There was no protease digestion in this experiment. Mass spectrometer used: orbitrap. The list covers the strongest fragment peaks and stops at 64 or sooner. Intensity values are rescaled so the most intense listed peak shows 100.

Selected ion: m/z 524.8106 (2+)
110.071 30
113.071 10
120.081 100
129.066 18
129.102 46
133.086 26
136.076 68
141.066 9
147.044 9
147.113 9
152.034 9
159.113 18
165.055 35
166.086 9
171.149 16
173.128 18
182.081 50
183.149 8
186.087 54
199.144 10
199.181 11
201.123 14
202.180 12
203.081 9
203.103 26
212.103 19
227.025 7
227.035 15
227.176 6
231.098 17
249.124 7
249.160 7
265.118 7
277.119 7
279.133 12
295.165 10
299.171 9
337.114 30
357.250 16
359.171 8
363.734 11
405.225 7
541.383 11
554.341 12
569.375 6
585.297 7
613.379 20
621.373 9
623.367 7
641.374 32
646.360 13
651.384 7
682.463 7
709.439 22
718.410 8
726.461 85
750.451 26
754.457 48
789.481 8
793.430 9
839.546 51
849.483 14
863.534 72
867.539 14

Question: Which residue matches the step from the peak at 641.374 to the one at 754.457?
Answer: The gap comes to 113.083. The residue that fits is leucine or isoleucine (L/I), residue mass 113.084.

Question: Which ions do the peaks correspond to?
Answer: 136.076: Y immonium | 182.081: y1 | 186.087: b2 | 295.165: y2 | 299.171: b3 | 554.341: b5 | 613.379: a6 | 623.367: b6-H2O | 641.374: b6 | 651.384: y5 | 726.461: a7 | 750.451: y6 | 754.457: b7 | 839.546: a8 | 863.534: y7 | 867.539: b8

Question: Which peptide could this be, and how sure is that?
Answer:
* GQLVRSILY (99%)

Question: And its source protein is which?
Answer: Polyamine-transporting ATPase 13A3 (ATP13A3, Q9H7F0), residues 390 to 398.

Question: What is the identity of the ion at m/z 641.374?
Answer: At m/z 641.374: b6, corresponding to the first 6 residues (GQLVRS), charge 1+.

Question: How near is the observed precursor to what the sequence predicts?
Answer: -1.0 ppm, based on a calculated m/z of 524.8111.